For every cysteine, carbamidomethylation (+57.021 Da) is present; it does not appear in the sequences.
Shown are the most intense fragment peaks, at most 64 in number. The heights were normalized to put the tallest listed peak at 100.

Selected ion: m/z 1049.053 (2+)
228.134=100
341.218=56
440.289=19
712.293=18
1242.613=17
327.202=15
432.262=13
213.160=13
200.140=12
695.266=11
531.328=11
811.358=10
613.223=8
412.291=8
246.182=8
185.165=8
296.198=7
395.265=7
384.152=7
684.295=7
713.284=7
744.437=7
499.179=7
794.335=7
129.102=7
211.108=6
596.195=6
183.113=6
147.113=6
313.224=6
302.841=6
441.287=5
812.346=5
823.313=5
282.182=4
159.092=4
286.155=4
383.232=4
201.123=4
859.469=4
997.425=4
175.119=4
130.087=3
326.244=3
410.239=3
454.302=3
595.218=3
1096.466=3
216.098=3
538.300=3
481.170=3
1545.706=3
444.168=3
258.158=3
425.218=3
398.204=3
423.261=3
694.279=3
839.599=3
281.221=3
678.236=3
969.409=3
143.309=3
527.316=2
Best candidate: LNIVLSSQPGNDDNVVWVK
Match confidence: high
Molecular formula: C93H149N25O30; Matched intensity: 69%; Cleavages seen: 10 of 18; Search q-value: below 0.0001
Marked peaks: b2 228.134; b3 341.218; b4 440.289; y11 1242.613; int. NIV 327.202; y3 432.262; int. IV 213.160; a2 200.140; y4 531.328; int. PGNDDN 613.223; a4 412.291; y2 246.182; int. IV-CO 185.165; int. PGND 384.152; y6 744.437; int. PGNDD 499.179; y1-H2O 129.102; b2-NH3 211.108; int. LS-H2O 183.113; y1 147.113; a3 313.224; Imm-W 159.092; int. VW 286.155; int. LS 201.123; y7 859.469; y1-NH3 130.087; int. IVL 326.244; int. SQ 216.098; int. VW-CO 258.158; b4-NH3 423.261

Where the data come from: The study's record names Candida albicans and Proteus mirabilis HI4320. Sample details: strain: HI4320; medium: KBM cell culture medium; treatment: none (unconditioned medium); time: 5 h. Proteolysis: trypsin. The experiment used Q Exactive HF as its mass spectrometer.